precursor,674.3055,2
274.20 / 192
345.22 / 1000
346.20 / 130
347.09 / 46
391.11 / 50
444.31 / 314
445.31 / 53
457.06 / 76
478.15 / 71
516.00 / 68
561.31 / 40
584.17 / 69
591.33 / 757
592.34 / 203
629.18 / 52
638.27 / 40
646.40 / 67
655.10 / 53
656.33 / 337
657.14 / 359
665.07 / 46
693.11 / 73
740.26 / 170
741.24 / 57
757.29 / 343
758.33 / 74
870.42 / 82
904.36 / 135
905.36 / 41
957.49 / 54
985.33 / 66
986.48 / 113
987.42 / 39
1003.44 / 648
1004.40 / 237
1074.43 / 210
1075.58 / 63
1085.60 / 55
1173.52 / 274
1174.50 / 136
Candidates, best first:
1. DM[+15.9949]KSC[+47.9847]QFVAVR: probable
Calculated monoisotopic mass: 1346.5959 Da
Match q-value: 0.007
From protein: Bifunctional glutamate/proline--tRNA ligase (EPRS1, P07814)
Observed mass: 1346.596 Da
Order taken from the database: D1-M2
Peak labels: y2 = 274.20, y3 = 345.22, b3 = 391.11, y4 = 444.31, y4 isotope = 445.31, b4 = 478.15, y5 = 591.33, y5 isotope = 592.34, b5 = 629.18, b6-NH3 = 740.26, b6-NH3 isotope = 741.24, b6 = 757.29, b6 isotope = 758.33, y7 = 870.42, b7 = 904.36, b7 isotope = 905.36, y8 = 957.49, b8-H2O = 985.33, b8-NH3 = 986.48, b8-NH3 isotope = 987.42, b8 = 1003.44, b8 isotope = 1004.40, b9 = 1074.43, b9 isotope = 1075.58, y9 = 1085.60, b10 = 1173.52, b10 isotope = 1174.50

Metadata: The material is from Homo sapiens. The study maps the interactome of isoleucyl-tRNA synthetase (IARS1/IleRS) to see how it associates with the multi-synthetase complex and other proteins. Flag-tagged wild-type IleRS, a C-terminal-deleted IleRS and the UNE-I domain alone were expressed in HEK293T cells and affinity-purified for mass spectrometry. The peptides result from digestion with trypsin. Instrument: Orbitrap Fusion Lumos, CID. Low-resolution MS/MS; allow 0.5 m/z on fragment masses.